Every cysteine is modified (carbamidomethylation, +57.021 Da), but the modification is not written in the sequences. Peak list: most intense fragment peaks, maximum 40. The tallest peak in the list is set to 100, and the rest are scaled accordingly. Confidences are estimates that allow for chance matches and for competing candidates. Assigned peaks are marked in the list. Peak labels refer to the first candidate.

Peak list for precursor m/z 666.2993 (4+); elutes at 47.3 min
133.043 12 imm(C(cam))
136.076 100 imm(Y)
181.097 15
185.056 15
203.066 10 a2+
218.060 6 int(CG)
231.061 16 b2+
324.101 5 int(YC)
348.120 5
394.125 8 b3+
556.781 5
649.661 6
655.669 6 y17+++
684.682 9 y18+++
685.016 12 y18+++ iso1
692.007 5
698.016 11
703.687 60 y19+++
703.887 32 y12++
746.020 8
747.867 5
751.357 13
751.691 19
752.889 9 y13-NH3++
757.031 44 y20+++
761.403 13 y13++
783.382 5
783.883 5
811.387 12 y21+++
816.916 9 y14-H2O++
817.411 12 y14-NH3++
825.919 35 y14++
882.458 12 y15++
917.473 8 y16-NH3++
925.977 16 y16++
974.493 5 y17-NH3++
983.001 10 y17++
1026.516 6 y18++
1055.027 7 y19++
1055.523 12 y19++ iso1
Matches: {"DDYCGSNSLEDAGENTKRRRTAF": 0.90}
Mods: only the fixed ones | Elemental formula: C107H168N36O42S | Matched intensity: 80% | Bond coverage: 10 of 22 | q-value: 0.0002 | Source protein: Uncharacterized protein LOC113496134 (LOC113496134, A0A7E5VRY9) | Organism: Trichoplusia ni | Stretches of unproven order: A12-F23

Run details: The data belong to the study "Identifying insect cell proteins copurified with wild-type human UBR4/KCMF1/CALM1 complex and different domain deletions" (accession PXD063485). Derived from Trichoplusia ni. Sample details: strain: High Five cells; material: purified recombinant human UBR4/KCMF1/CALM1 complex with copurified insect proteins; extract: HisTrap affinity and size-exclusion purification. Digested with Asp-N. Instrument used: Orbitrap Exploris 480. Fragmentation used: HCD.